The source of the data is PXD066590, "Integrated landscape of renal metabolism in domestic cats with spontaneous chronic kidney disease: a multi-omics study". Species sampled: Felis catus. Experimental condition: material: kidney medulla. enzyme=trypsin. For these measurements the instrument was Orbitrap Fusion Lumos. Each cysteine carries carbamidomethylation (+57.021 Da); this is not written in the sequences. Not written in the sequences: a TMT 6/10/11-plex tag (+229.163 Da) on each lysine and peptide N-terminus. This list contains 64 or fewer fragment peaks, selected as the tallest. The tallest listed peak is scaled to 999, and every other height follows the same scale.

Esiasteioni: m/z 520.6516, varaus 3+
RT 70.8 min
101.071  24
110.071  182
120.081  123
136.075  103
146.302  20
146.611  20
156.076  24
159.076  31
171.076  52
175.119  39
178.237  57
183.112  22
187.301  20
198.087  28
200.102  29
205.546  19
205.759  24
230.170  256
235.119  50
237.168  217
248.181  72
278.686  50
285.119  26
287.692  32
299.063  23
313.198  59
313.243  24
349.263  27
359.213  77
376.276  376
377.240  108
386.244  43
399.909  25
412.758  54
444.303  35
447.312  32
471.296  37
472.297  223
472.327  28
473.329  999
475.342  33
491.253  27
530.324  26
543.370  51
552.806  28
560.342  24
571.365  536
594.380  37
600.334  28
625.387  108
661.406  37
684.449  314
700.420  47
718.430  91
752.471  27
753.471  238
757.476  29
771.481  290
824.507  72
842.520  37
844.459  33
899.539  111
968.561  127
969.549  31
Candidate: EIVLSAGSTPK
Confidence: 99%
Modified residues: only the fixed ones
Calculated mass: 1558.9336 Da
Mass error: -0.4 ppm
Explained intensity: 70%
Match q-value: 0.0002
Organism: Felis catus
Stretches of unproven order: none
Assignments: internal SA = 159.076 | intact tag = 230.170 | y2++ = 237.168 | y3-H2O++ = 278.686 | y3++ = 287.692 | b1 = 359.213 | y1 = 376.276 | a2 = 444.303 | b2 = 472.297 | y2 = 473.329 | a3 = 543.370 | b3 = 571.365 | y4 = 661.406 | b4 = 684.449 | y5-H2O = 700.420 | y5 = 718.430 | b5-H2O = 753.471 | b5 = 771.481 | b6-H2O = 824.507 | b6 = 842.520 | b7 = 899.539 | b8-H2O = 968.561